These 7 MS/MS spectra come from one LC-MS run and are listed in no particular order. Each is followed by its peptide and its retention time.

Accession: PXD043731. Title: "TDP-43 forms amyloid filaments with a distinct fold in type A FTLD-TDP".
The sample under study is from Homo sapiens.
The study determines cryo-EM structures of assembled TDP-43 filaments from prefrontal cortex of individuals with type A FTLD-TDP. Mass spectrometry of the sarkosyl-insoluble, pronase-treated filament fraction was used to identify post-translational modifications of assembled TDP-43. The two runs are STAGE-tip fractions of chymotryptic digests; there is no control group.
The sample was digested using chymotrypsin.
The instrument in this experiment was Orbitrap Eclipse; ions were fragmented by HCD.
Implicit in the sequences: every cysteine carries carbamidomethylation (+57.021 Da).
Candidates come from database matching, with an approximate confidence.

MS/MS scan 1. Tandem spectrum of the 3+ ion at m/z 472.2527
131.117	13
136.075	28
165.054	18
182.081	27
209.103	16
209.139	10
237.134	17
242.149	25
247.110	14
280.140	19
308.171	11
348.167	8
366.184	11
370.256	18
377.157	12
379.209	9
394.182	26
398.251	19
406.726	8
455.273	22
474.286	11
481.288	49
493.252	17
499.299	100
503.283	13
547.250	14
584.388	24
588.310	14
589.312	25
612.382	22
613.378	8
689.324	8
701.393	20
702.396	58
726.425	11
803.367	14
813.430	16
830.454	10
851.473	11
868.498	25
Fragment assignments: 136.08 [imm(Y)] | 182.08 [y1] | 209.10 [int AH] | 209.14 [int HV-28] | 237.13 [int HV] | 280.14 [int AAH] | 308.17 [int AHV] | 370.26 [a4] | 379.21 [int AAHV] | 394.18 [int NAAH] | 398.25 [b4] | 481.29 [b5-18] | 499.30 [b5] | 503.28 [b10^2+] | 547.25 [y4] | 584.39 [a6] | 612.38 [b6] | 689.32 [y6] | 726.43 [b7] | 803.37 [y7] | 851.47 [b9-17] | 868.50 [b9]
Best hit: ARGITINAAHVEY, probability 0.99
tR = 51.2 min

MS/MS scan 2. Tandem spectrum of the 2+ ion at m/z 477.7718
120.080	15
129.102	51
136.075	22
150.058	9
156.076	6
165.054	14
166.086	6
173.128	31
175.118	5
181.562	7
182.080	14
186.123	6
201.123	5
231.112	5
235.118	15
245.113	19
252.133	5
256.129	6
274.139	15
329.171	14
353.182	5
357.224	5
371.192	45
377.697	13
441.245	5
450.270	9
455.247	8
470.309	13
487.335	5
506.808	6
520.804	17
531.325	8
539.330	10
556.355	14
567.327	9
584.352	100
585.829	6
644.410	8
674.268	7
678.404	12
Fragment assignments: 252.13 [int PPG] | 256.13 [y3-18] | 274.14 [y3] | 353.18 [y4-18] | 357.22 [b3] | 371.19 [y4] | 470.31 [b4] | 556.36 [a5] | 567.33 [b5-17] | 584.35 [b5]
Best hit: RVTLNPPGT, probability 0.99
tR = 34.0 min

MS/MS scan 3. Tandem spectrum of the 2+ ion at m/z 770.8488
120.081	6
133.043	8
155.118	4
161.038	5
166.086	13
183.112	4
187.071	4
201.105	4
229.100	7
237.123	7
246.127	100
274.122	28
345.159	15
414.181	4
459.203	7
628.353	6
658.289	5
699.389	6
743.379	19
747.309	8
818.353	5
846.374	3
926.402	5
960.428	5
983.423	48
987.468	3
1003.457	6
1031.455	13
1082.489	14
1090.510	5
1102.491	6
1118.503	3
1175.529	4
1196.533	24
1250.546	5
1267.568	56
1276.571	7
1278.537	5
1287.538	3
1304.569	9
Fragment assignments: 120.08 [imm(F)] | 133.04 [a1] | 166.09 [y1] | 187.07 [int GE] | 237.12 [y2] | 246.13 [a2] | 274.12 [b2] | 345.16 [b3] | 459.20 [b4] | 926.40 [y8] | 983.42 [y9] | 987.47 [b9] | 1082.49 [y10] | 1090.51 [a10] | 1118.50 [b10] | 1175.53 [b11] | 1196.53 [y11] | 1250.55 [y12-17] | 1267.57 [y12] | 1276.57 [a12] | 1287.54 [b12-17] | 1304.57 [b12]
Best hit: CIANVGSREMGEAF, probability 0.99
tR = 62.3 min

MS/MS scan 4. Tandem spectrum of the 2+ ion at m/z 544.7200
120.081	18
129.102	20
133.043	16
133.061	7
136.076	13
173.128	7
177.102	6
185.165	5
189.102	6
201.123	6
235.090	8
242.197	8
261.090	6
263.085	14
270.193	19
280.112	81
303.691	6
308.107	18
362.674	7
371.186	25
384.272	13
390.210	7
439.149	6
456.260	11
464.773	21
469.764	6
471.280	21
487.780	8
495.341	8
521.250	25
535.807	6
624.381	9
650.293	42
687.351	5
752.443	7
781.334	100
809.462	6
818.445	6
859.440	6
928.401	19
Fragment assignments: 120.08 [imm(F)] | 133.04 [a1] | 261.09 [int ME] | 280.11 [a2] | 308.11 [b2] | 390.21 [y3] | 439.15 [b3] | 521.25 [y4] | 650.29 [y5] | 781.33 [y6] | 928.40 [y7]
Best hit: CFMEMNTR, probability 0.99
tR = 42.5 min

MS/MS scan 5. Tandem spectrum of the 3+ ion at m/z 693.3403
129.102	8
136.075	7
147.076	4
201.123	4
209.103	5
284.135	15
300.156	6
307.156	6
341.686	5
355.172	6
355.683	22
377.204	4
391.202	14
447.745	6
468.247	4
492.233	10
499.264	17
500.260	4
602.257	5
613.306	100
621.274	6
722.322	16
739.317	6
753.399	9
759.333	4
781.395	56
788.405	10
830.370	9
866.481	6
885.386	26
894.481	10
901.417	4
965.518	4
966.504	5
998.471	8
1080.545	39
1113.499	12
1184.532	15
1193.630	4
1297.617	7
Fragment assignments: 136.08 [imm(Y)] | 147.08 [y1] | 209.10 [int HA] | 284.14 [y2] | 300.16 [int LAD] | 307.16 [b5^2+] | 355.17 [y3] | 355.68 [b6^2+] | 391.20 [b7^2+] | 447.75 [b8^2+] | 468.25 [int PALAD] | 492.23 [y4] | 499.26 [b4] | 613.31 [b5] | 621.27 [y5] | 722.32 [y6] | 753.40 [a7] | 781.40 [b7] | 866.48 [a8] | 885.39 [y7] | 894.48 [b8] | 965.52 [b9] | 998.47 [y8] | 1080.55 [b10] | 1113.50 [y9] | 1184.53 [y10] | 1193.63 [b11] | 1297.62 [y11]
Best hit: RNIDNPALADIYTEHAHQ, probability 0.99
tR = 52.9 min

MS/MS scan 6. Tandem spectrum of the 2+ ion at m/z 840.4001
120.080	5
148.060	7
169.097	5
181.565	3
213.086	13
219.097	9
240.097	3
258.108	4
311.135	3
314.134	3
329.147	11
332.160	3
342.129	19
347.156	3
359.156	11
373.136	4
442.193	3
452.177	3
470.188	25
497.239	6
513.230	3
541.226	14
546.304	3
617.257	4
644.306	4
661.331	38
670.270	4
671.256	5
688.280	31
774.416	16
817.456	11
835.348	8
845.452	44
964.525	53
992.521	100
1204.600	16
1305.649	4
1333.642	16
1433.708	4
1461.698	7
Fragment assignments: 120.08 [imm(F)] | 148.06 [y1] | 213.09 [int PD] | 219.10 [y2] | 240.10 [int EQ-18] | 258.11 [int EQ] | 329.15 [y3-18] | 342.13 [int PDE] | 347.16 [y3] | 373.14 [int DEQ] | 470.19 [int PDEQ] | 541.23 [int PDEQA] | 546.30 [b4] | 644.31 [b5-17] | 661.33 [b5] | 670.27 [y6-18] | 671.26 [y6-17] | 688.28 [y6] | 774.42 [b6] | 817.46 [a7] | 835.35 [y7] | 845.45 [b7] | 964.53 [a8] | 992.52 [b8] | 1204.60 [b10] | 1305.65 [a11] | 1333.64 [b11] | 1433.71 [a12] | 1461.70 [b12]
Best hit: REIFDIAFPDEQAE, probability 0.99
tR = 100.5 min

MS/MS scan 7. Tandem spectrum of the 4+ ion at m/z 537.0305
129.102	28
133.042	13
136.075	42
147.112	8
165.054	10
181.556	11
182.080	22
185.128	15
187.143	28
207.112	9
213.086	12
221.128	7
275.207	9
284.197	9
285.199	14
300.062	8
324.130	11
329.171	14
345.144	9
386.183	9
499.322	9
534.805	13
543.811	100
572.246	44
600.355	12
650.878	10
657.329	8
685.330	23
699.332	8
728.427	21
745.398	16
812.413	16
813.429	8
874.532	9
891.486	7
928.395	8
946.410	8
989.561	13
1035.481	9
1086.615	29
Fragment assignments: 129.10 [y1-18] | 133.04 [imm(C(cam))] | 147.11 [y1] | 213.09 [int PD] | 221.13 [a2] | 275.21 [y2] | 324.13 [int HAD] | 386.18 [b3] | 499.32 [y4-17] | 534.81 [y9-18^2+] | 543.81 [y9^2+] | 572.25 [b5] | 600.36 [y10^2+] | 650.88 [y11^2+] | 685.33 [b6] | 699.33 [int PDTEKQ] | 874.53 [y7] | 928.40 [b8-18] | 946.41 [b8] | 989.56 [y8] | 1086.62 [y9]
Best hit: TFHADICTLPDTEKQIKK, probability 0.99
tR = 46.2 min